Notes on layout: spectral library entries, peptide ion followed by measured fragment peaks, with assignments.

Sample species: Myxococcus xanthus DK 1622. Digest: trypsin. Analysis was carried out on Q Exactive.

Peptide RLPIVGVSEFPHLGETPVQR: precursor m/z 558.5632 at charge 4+
<pre>
157.098/0.070 = internal VG
157.109/0.031 = y1-H2O
166.062/0.068
171.114/0.035 = internal LG
175.119/0.145 = y1
184.126/0.083 = b3++
187.109/0.034 = internal VS
189.087/0.084 = internal SE-CO
207.125/0.061 = internal PH-CO
211.145/0.029 = internal LP
215.140/0.027
217.082/0.146 = internal SE
223.157/0.028 = internal HL-CO
226.120/0.039 = internal GVS-H2O
226.671/0.069
235.119/0.282 = internal PH
242.199/0.034 = a2
244.129/0.061 = internal GVS
251.151/0.061 = internal HL
270.192/0.195 = b2
286.150/0.031 = y2-NH3
290.204/0.040 = b5++
318.714/0.059 = b6++
348.206/0.047 = internal PHL
355.164/0.038
364.153/0.036 = internal SEF
367.244/0.030 = b3
382.186/0.028 = internal FPH
445.215/0.036
452.334/0.359 = a4
480.329/1.000 = b4
492.251/0.030
499.298/0.162 = y4
518.782/0.213 = y9++
523.772/0.062
551.404/0.113 = a5
567.307/0.335 = y10++
579.398/0.197 = b5
580.410/0.046
598.260/0.050
600.349/0.103 = y5
608.426/0.061 = a6
613.373/0.045
636.419/0.642 = b6
640.843/0.118 = y11++
683.364/0.029
696.366/0.044
705.362/0.050 = y12++
707.492/0.078 = a7
708.505/0.032
711.345/0.050
729.399/0.040
735.488/0.085 = b7
748.878/0.254 = y13++
786.410/0.510 = y7
788.425/0.036
798.427/0.040
817.930/0.028
826.922/0.139 = y15++
867.450/0.038 = y16-H2O++
899.493/0.317 = y8
1036.552/0.110 = y9
1133.605/0.289 = y10
1280.680/0.033 = y11
</pre>
ID confidence: 0.99

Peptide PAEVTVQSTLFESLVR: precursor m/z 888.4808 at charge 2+
<pre>
129.102/0.182
136.076/0.198
141.102/0.188 = a2
159.079/0.055
159.092/0.111
169.097/0.392 = b2
169.134/0.042
171.113/0.040
173.128/0.110 = internal VT-CO
175.119/0.274 = y1
183.113/0.095 = internal VT-H2O
197.128/0.047 = internal TL-H2O
201.123/0.240 = internal VT
213.160/0.078 = internal LV
215.139/0.042 = internal TL
229.119/0.190 = internal EV
231.116/0.078
244.166/0.146
263.140/0.093
270.144/0.105 = a3
288.083/0.041
298.140/1.000 = b3
300.155/0.114 = internal AEV
301.188/0.043
312.153/0.047
334.178/0.039
352.188/0.124
369.175/0.079
369.214/0.204 = a4
383.192/0.041
397.208/0.360 = b4
474.303/0.103 = y4
480.245/0.316 = b5-H2O
498.254/0.157 = b5
579.315/0.130 = b6-H2O
597.328/0.039 = b6
603.345/0.089 = y5
712.895/0.048
725.381/0.039 = b7
735.377/0.088
750.423/0.137 = y6
809.947/0.093
826.404/0.048
848.464/0.147
863.496/0.115 = y7
947.530/0.133 = y8-NH3
964.545/0.180 = y8
982.005/0.073
989.482/0.087
990.476/0.118
1051.574/0.468 = y9
1103.548/0.079
1117.632/0.089
1161.618/0.104 = y10-H2O
1162.621/0.119 = y10-NH3
1174.661/0.206
1179.637/0.767 = y10
1278.710/0.397 = y11
1289.606/0.081
1292.686/0.043
1379.751/0.657 = y12
1478.825/0.164 = y13
1607.842/0.046 = y14
1678.924/0.076 = y15
</pre>
ID confidence: 0.99

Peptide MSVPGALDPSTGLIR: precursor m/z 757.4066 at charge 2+
<pre>
110.072/0.027
120.081/0.113
129.102/0.063
130.065/0.043
130.087/0.031
132.081/0.102
136.076/0.086
147.113/0.027
155.081/0.135 = internal PG
159.077/0.028 = internal TG
159.092/0.080
169.133/0.044 = internal VP-CO
175.119/0.165 = y1
185.092/0.049 = internal PS
185.129/0.027 = internal AL
185.165/0.087
187.071/0.029
187.087/0.057
191.085/0.045 = a2
197.128/0.043 = internal VP
199.180/0.026
201.069/0.161 = b2-H2O
213.160/0.035
216.114/0.103
219.080/0.132 = b2
221.129/0.031
226.119/0.300 = internal PGA
244.110/0.109
245.076/0.047
268.166/0.032
300.137/0.149 = b3-H2O
311.207/0.112
316.112/0.028
328.187/0.031
339.203/0.114 = internal PGAL
341.146/0.047
359.134/0.036
394.210/0.029
454.230/0.420 = internal PGALD
595.283/0.076
598.836/0.500 = y12++
648.368/0.028 = y13++
652.305/0.228
743.442/1.000 = y7
799.373/0.154
816.324/0.026
833.445/0.028
856.519/0.034
857.522/0.057
858.468/0.194 = y8
900.421/0.093
955.476/0.026
971.549/0.102 = y9
985.594/0.031
1001.467/0.090
1013.484/0.064
1042.593/0.068 = y10
1099.609/0.117 = y11
1154.525/0.054
1155.514/0.048
1196.664/0.335 = y12
1239.620/0.028
1267.612/0.034
1300.680/0.032
</pre>
ID confidence: 0.99